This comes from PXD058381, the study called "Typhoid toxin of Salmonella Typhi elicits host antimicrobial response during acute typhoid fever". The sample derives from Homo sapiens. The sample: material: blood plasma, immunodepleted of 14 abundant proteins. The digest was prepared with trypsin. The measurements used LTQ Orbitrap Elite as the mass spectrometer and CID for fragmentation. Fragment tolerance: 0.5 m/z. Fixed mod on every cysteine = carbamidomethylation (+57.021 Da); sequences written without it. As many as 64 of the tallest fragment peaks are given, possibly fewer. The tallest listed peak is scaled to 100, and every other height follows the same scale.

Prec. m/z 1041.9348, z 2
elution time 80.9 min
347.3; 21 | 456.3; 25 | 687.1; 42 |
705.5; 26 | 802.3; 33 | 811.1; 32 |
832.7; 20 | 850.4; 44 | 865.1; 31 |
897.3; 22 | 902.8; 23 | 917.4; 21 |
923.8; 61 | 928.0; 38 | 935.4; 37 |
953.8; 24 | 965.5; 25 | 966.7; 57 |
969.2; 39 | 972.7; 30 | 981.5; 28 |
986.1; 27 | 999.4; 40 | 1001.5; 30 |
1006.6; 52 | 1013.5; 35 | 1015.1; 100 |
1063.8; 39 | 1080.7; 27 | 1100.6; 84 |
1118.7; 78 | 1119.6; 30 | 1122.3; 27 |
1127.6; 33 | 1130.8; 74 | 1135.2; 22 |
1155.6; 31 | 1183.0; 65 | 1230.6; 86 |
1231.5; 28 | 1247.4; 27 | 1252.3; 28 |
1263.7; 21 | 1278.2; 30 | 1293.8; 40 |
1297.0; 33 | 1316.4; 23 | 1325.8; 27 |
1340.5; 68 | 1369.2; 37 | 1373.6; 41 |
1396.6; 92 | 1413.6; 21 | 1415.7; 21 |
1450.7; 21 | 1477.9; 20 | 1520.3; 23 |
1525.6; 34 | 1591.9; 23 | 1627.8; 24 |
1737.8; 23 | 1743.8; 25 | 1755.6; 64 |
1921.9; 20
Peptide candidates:
* [Formyl]-GQELCADYSENTFTEYK: 75%
Observed mass: 2081.855 Da
Interpreted peaks: 456.3 = b4, 687.1 = b6 or y5, 802.3 = b7, 935.4 = y15++, 965.5 = b8, 999.4 = y16++, 1118.7 = y9, 1119.6 = y9 13C, 1263.7 = y10-H2O, 1396.6 = y11, 1450.7 = y12-NH3, 1525.6 = b13-H2O, 1755.6 = b15-H2O